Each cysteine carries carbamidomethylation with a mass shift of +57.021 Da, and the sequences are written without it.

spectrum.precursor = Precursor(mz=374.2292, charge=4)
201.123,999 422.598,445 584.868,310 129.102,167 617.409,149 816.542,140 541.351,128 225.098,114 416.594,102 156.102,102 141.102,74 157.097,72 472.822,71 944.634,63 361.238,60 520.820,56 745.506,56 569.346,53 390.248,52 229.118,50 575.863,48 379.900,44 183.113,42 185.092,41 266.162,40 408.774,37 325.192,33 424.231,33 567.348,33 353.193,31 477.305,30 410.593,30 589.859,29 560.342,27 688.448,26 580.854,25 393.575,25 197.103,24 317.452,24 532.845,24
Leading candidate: DIPSHKAKSVRKK
ID confidence: near certain, 99%
Precursor error: +2.6 ppm | Share of listed intensity explained: 80% | Observed mass: 1492.888 Da | Termini: one end was not made by the enzyme
Fragment assignments: y5 617.409, y6 745.506, y7 816.542, y7++ 408.774, y8 944.634, y8++ 472.822, y9++ 541.351, y9+++ 361.238, y10++ 584.868, y10+++ 390.248, y11+++ 422.598, b2 229.118, y1-H2O 129.102, y10-H2O++ 575.863, a2 201.123, int PS-CO 157.097, int PS 185.092, int SH-CO 197.103, int SH 225.098, int HK 266.162, int SHK 353.193, int SHKA 424.231

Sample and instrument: Enzyme used for proteolysis: Asp-N. Which instrument and fragmentation? Orbitrap Exploris 480 and HCD.